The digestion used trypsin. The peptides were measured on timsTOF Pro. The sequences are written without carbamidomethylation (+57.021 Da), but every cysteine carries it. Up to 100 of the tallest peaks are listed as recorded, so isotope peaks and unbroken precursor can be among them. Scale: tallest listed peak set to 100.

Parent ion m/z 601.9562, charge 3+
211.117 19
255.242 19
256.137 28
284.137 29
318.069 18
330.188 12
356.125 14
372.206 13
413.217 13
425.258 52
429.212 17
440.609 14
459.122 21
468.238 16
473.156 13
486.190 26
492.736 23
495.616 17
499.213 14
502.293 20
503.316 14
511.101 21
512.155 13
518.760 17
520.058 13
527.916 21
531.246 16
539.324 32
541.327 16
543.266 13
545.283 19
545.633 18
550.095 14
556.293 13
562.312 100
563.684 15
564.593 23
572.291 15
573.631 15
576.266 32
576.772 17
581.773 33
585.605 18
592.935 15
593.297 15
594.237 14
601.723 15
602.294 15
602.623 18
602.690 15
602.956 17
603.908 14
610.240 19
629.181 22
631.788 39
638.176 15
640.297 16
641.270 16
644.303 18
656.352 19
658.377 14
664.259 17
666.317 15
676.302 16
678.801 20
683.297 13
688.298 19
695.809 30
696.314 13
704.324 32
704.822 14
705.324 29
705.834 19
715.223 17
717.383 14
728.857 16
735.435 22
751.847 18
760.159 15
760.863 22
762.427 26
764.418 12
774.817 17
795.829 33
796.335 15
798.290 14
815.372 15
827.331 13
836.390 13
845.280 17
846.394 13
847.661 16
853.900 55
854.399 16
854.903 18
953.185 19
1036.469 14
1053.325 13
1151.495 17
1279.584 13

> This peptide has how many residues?
Its length is 14 residues.

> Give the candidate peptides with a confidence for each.
PWLQQDNCSLHHLR
How sure: very high, 99%

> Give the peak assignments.
256.14 a2, 284.14 b2, 425.26 y3, 486.19 int(QQDN), 518.76 y8++, 545.28 y4-NH3, 562.31 y4, 576.27 y9++, 576.77 y9++ iso1, 631.79 y10-NH3++, 640.30 y10++, 658.38 y5-NH3, 695.81 y11-NH3++, 696.31 y11-NH3++ iso1, 704.32 y11++, 704.82 y11++ iso1, 751.85 y12-H2O++, 760.86 y12++, 762.43 y6, 815.37 b13++, 853.90 y13++, 854.40 y13++ iso1, 854.90 y13++ iso2, 1279.58 y10

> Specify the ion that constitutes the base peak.
m/z 562.312 is due to y4, that is, the last 4 residues (HHLR), charge 1+.

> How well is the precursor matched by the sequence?
Theoretical m/z 601.9618; mass error -9.2 ppm.

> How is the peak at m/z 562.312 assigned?
m/z 562.312 is due to y4, that is, the last 4 residues (HHLR), charge 1+.